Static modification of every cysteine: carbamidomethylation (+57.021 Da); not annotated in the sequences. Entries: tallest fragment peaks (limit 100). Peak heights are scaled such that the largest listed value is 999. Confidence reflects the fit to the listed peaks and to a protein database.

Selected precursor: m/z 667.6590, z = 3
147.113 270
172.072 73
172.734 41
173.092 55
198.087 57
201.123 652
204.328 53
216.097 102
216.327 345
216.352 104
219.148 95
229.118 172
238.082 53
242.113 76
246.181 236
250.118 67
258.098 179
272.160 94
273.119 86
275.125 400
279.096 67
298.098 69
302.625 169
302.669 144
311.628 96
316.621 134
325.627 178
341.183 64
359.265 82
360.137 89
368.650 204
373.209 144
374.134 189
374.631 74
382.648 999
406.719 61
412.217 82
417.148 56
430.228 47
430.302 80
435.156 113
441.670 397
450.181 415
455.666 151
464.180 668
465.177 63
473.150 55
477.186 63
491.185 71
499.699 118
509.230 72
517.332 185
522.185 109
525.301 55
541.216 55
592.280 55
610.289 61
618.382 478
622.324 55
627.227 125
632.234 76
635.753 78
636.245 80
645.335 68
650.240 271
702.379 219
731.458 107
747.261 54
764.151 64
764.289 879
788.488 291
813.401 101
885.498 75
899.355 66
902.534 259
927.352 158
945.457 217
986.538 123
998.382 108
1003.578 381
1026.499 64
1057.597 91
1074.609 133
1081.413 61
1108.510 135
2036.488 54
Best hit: HHCSQNYATNGLTSAIVK (very high, 99%)
Mods: only the fixed ones; Elemental formula: C84H133N27O28S; Calculated mass: 1999.9534 Da; Error: +0.9 ppm; Intensity explained: 59%; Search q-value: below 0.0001; Neutral mass: 1999.955 Da
Assigned peaks: 147.113 = y1, 172.072 = internal-NG, 173.092 = internal-AT, 198.087 = internal-SQ-H2O, 216.097 = internal-SQ, 246.181 = y2, 272.160 = internal-GLT, 273.119 = internal-TNG, 275.125 = b2, 298.098 = internal-HC, 316.621 = b5-H2O(2+), 325.627 = b5(2+), 359.265 = y3, 373.209 = internal-LTSA, 374.134 = b6-NH3(2+), 382.648 = b6(2+), 417.148 = b3-H2O, 430.302 = y4, 435.156 = b3, 455.666 = b7-NH3(2+), 464.180 = b7(2+), 491.185 = b8-NH3(2+), 499.699 = b8(2+), 517.332 = y5, 522.185 = b4, 541.216 = b9-H2O(2+), 618.382 = y6, 632.234 = b5-H2O, 635.753 = b11(2+), 650.240 = b5, 747.261 = b6-NH3, 764.289 = b6, 788.488 = y8, 885.498 = y9-NH3, 899.355 = a7, 902.534 = y9, 927.352 = b7, 998.382 = b8, 1003.578 = y10, 1057.597 = y11-NH3, 1074.609 = y11

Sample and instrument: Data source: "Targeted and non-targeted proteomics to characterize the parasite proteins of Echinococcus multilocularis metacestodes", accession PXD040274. The origin of the sample is Echinococcus multilocularis. Proteins were subjected to digestion with trypsin. How were the ions fragmented? By HCD.